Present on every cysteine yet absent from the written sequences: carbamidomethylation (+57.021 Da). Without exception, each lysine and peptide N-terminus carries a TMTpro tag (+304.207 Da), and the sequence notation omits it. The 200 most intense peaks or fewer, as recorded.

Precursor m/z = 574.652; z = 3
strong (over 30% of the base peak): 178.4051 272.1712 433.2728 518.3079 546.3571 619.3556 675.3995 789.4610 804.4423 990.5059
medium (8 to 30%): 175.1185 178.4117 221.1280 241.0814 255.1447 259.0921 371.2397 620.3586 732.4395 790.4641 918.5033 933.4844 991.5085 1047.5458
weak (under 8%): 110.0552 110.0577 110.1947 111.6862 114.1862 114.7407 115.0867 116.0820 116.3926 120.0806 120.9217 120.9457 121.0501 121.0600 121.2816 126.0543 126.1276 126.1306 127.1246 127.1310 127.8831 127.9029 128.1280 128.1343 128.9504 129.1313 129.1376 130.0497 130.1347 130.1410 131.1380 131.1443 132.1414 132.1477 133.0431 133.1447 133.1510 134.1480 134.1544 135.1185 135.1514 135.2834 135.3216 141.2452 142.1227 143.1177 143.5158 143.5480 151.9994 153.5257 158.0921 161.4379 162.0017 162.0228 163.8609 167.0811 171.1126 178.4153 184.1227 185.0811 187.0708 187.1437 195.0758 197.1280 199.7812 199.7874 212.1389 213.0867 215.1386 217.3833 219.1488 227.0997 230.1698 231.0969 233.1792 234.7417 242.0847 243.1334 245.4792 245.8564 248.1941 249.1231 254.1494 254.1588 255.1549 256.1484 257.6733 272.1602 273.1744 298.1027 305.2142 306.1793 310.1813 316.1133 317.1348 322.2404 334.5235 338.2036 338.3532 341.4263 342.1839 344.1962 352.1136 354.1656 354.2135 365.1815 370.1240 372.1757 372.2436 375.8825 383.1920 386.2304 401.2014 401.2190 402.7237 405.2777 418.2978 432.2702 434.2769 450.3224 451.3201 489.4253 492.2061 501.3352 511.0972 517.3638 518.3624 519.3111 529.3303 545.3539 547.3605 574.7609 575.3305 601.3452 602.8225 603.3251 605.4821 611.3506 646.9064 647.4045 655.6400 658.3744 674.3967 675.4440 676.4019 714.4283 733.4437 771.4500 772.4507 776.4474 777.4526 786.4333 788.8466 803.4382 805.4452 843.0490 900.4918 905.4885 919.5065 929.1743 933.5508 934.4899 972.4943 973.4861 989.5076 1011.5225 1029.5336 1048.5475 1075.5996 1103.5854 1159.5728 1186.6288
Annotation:
y1 +R 175.1185
y2 +P 272.1712
y3 +V 371.2397
y4 +F 518.3079
y5 +T 619.3556
y5(2+) 310.1813
y6 +I 732.4395
y7 +G 789.4610
y8 +E 918.5033
y9 +E 1047.5458
b1 +Q 433.2728
b2 +L 546.3571
b3 +E 675.3995
b4 +E 804.4423
b5 +E 933.4844
b6 +G 990.5059
b7 +I 1103.5854
y1-NH3 158.0921
y2-H2O 254.1588
y2-NH3 255.1447
y3-NH3 354.2135
y5-H2O 601.3452
y6-H2O 714.4283
y7-H2O 771.4500
y7-H2O(2+) 386.2304
y8-H2O 900.4918
y9-H2O 1029.5336
b2-NH3 529.3303
b3-NH3 658.3744
b4-H2O 786.4333
b6-H2O 972.4943
b8-H2O 1186.6288
a1 405.2777
a2 518.3624
a3 647.4045
a4 776.4474
a5 905.4885
a7 1075.5996
int. GI-CO 143.1177
int. GI 171.1126
int. EG 187.0708
int. IT-CO 187.1437
int. VP 197.1280
int. IT 215.1386
int. TF-CO 221.1280
int. EE-CO 231.0969
int. EE-H2O 241.0814
int. LE 243.1334
int. TF 249.1231
int. GIT-H2O 254.1494
int. EE 259.0921
int. GIT 272.1602
int. EEG-H2O 298.1027
int. EEG 316.1133
int. FVP 344.1962
int. LEE-H2O 354.1656
int. LEE 372.1757
int. EGIT 401.2014
immonium F 120.0806
tag ion 305.2142
reporter ion 126.1276
reporter ion 126.1306
reporter ion 127.1246
reporter ion 127.1310
reporter ion 128.1280
reporter ion 128.1343
reporter ion 129.1313
reporter ion 129.1376
reporter ion 130.1347
reporter ion 130.1410
reporter ion 131.1380
reporter ion 131.1443
reporter ion 132.1414
reporter ion 132.1477
reporter ion 133.1447
reporter ion 133.1510
reporter ion 134.1480
reporter ion 134.1544
reporter ion 135.1514
int. EE-H2O isotope 242.0847
y2-NH3 isotope 256.1484
y2 isotope 273.1744
y3 isotope 372.2436
b1 isotope 434.2769
y4 isotope 519.3111
b2 isotope 547.3605
y5 isotope 620.3586
b3 isotope 676.4019
y6 isotope 733.4437
y7-H2O isotope 772.4507
a4 isotope 777.4526
y7 isotope 790.4641
b4 isotope 805.4452
y8 isotope 919.5065
b5 isotope 934.4899
b6 isotope 991.5085
y9 isotope 1048.5475
Sequences that fit:
- QLEEEGITFVPR (99%)
Modified residues: only the fixed ones | Molecular formula: C71[13C]7H125N17[15N]2O24 | Monoisotopic mass: 1720.9320 Da | Matched intensity: 79% | Bond coverage: 11 of 11 | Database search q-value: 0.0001 | From protein: SEC14-like protein 1 (SEC14L1, Q92503) | Position in protein: 169-180 | Species: Homo sapiens

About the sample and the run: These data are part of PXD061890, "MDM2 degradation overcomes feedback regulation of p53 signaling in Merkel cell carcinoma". Organism: Homo sapiens. Protease for the digest: trypsin. The instrument was Orbitrap Fusion Lumos, and the fragmentation method was HCD.